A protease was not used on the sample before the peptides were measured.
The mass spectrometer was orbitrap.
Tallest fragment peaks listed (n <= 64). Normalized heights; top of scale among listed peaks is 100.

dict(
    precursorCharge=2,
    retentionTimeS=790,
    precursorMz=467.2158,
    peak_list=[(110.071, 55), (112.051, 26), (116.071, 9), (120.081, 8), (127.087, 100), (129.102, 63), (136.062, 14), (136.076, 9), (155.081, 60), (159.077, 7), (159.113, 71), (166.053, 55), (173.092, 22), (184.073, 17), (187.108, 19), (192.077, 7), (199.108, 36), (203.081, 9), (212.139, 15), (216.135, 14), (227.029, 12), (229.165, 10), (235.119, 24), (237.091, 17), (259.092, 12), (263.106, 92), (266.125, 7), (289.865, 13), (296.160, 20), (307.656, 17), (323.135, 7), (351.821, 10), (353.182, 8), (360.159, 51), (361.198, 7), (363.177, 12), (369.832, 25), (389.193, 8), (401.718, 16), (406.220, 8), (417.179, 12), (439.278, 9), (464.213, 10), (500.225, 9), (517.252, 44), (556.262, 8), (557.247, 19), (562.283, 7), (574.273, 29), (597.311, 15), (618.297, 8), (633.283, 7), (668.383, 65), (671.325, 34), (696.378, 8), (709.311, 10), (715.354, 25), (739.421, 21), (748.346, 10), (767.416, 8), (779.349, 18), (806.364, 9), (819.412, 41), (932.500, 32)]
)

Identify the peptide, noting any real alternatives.
1) GPPHQGPPM(ox) 99%

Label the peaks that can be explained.
166.053  y1
263.106  y2
360.159  y3
417.179  y4
779.349  y7
155.081  b2
389.193  b4
517.252  b5
574.273  b6
671.325  b7
199.108  y2-CH4SO
296.160  y3-CH4SO
353.182  y4-CH4SO
618.297  y6-CH4SO
715.354  y7-CH4SO
500.225  b5-NH3
556.262  b6-H2O
557.247  b6-NH3
127.087  a2
361.198  a4
235.119  internal PH
266.125  internal HQ
363.177  internal PHQ
110.071  imm. H